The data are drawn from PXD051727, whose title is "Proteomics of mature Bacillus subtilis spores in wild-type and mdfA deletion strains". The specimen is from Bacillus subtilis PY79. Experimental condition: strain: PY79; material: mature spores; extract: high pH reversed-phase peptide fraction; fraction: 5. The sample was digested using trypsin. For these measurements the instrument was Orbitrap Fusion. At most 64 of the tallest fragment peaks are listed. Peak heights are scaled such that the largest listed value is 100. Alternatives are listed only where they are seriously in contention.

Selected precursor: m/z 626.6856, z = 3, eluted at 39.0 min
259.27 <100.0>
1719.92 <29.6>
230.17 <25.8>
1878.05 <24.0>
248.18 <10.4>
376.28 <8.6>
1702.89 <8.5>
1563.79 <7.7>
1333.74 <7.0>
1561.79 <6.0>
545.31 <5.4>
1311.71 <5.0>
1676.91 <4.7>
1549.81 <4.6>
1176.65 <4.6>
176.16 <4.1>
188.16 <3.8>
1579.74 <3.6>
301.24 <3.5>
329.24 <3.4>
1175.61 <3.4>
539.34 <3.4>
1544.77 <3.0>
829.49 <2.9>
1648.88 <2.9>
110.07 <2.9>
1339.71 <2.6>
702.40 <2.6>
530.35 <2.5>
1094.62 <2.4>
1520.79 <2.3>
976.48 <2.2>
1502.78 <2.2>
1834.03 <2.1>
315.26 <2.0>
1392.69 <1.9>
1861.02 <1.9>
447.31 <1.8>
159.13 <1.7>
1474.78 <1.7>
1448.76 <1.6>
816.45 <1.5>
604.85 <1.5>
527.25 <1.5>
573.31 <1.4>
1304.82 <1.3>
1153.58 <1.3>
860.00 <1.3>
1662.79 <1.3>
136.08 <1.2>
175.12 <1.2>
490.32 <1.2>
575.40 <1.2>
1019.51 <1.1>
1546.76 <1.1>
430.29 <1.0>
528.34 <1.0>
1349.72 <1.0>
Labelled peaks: 376.28 (y(1) +K(+229.16)) | 539.34 (y(2) +Y) | 702.40 (y(3) +Y) | 816.45 (y(4) +N) | 976.48 (y(5) +C(+57.02)) | 1333.74 (y(6) +K(+229.16)) | 1448.76 (y(7) +D) | 1549.81 (y(8) +T) | 329.24 (b(1) +(+229.16)-V) | 430.29 (b(2) +T) | 545.31 (b(3) +D) | 1176.65 (b(6) +K(+229.16)C(+57.02)N) | 1339.71 (b(7) +Y) | 1502.78 (b(8) +Y) | 301.24 (a(1)) | 1311.71 (a(7)) | 1474.78 (a(8)) | 1878.05 (precursor) | 136.08 (Imm-Y) | 230.17 (intact tag)
Best candidate: (+229.16)-VTDK(+229.16)C(+57.02)NYYK(+229.16)
Certainty: firm, 99%
Alternatives: nothing close
Modified residues: a TMT 6/10/11-plex tag on the N-terminus, a TMT 6/10/11-plex tag on K4, carbamidomethylation on C5 and a TMT 6/10/11-plex tag on K9
Chemical formula: C76[13C]12H139N16[15N]3O23S
Error: +1.3 ppm
Protein match: RNA-binding protein YlxQ (rulQ, P32729)
Location: 52-60
Organism: Bacillus subtilis
Order not fixed by the main ion series: none